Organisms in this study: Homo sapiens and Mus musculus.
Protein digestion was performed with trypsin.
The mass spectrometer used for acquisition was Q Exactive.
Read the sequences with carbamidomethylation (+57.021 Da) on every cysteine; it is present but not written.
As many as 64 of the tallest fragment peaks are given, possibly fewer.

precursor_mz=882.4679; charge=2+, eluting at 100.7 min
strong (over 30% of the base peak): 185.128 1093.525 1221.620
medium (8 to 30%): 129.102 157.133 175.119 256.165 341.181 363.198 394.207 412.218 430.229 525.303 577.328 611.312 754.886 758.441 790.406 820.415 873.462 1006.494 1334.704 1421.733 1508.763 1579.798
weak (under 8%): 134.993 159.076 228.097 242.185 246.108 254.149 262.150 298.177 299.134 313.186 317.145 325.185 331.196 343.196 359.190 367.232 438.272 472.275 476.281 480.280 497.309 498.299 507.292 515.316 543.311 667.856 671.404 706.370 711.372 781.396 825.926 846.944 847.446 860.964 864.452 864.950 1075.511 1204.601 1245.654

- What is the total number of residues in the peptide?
  Length: 16 residues.

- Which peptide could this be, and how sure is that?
  AIASSLKSWNETLTSR
Confidence: 99%

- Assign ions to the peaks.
  y1: 175.119
y2: 262.150
y3: 363.198
y4: 476.281
y5: 577.328
y6: 706.370
y7: 820.415
y8: 1006.494
y9: 1093.525
y10: 1221.620
y10++: 611.312
y11: 1334.704
y11++: 667.856
y12: 1421.733
y12++: 711.372
y13: 1508.763
y13++: 754.886
y14: 1579.798
y14++: 790.406
y15++: 846.944
b2: 185.128
b3: 256.165
b4: 343.196
b5: 430.229
b6: 543.311
b7: 671.404
b8: 758.441
y9-H2O: 1075.511
y10-NH3: 1204.601
y14-H2O++: 781.396
b4-H2O: 325.185
b5-H2O: 412.218
b6-H2O: 525.303
a2: 157.133
a6: 515.316
precursor-H2O++: 873.462
internal AS: 159.076
internal ASS-H2O: 228.097
internal LK: 242.185
internal ASS: 246.108
internal IASS: 359.190
y15++ 13C: 847.446

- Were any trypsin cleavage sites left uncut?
  Number missed: 1, directly after K7.

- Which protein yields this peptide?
  ATP synthase peripheral stalk subunit d, mitochondrial (ATP5PD, O75947, Homo sapiens), residues 26 to 41.

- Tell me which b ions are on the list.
  b2, b3, b4, b5, b6, b7 and b8.

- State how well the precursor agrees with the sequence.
  By calculation the m/z is 882.4680, which means an error of -0.1 ppm.